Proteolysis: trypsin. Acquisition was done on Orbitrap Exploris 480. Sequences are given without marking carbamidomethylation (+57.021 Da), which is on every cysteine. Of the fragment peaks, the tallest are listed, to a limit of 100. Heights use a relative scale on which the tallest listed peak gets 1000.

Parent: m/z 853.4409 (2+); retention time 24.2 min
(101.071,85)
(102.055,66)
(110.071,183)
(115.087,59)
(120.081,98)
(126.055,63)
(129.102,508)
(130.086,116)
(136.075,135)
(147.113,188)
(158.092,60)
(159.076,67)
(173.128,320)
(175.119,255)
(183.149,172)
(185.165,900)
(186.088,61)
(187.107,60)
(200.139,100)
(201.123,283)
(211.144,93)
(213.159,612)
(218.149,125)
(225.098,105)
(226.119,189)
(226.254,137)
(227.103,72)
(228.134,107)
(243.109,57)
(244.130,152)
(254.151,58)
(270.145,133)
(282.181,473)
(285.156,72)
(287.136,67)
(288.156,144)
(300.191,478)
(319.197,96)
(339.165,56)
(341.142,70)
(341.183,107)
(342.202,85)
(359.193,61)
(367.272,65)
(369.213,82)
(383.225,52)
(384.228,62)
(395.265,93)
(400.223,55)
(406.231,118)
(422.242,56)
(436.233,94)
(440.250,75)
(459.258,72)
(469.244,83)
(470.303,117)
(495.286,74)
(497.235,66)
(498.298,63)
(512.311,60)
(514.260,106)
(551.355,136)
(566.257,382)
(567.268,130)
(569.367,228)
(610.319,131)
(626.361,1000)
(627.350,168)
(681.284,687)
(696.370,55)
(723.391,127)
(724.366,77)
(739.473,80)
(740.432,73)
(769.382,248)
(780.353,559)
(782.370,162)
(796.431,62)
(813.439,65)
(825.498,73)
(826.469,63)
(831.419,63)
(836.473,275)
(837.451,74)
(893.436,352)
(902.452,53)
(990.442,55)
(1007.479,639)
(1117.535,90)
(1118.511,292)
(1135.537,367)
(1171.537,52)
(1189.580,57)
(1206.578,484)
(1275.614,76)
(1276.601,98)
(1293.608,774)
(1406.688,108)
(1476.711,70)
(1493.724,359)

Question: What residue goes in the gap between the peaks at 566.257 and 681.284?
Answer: The gap comes to 115.027. The residue that fits is aspartate (D), residue mass 115.027.

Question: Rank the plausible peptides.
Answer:
1. LVSLSAQNLVDCSTAK (99%)

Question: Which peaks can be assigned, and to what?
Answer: 147.11 [y1], 218.15 [y2], 319.20 [y3], 406.23 [y4], 566.26 [y5], 681.28 [y6], 780.35 [y7], 893.44 [y8], 1007.48 [y9], 1135.54 [y10], 1206.58 [y11], 1293.61 [y12], 1406.69 [y13], 1493.72 [y14], 213.16 [b2], 300.19 [b3], 813.44 [b8], 129.10 [y1-H2O], 130.09 [y1-NH3], 200.14 [y2-H2O], 201.12 [y2-NH3], 990.44 [y9-NH3], 1117.54 [y10-H2O], 1118.51 [y10-NH3], 1476.71 [y14-NH3], 282.18 [b3-H2O], 395.27 [b4-H2O], 185.17 [a2], 159.08 [internal SA], 187.11 [internal VS], 228.13 [internal NL], 243.11 [internal QN], 270.15 [internal SLS-H2O], 287.14 [internal SAQ], 288.16 [internal SLS], 359.19 [internal SLSA], 101.07 [Q immonium]

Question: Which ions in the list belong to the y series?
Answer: y1, y2, y3, y4, y5, y6, y7, y8, y9, y10, y11, y12, y13 and y14.

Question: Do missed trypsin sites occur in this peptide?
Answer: No missed sites.

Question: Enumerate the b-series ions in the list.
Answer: b2, b3 and b8.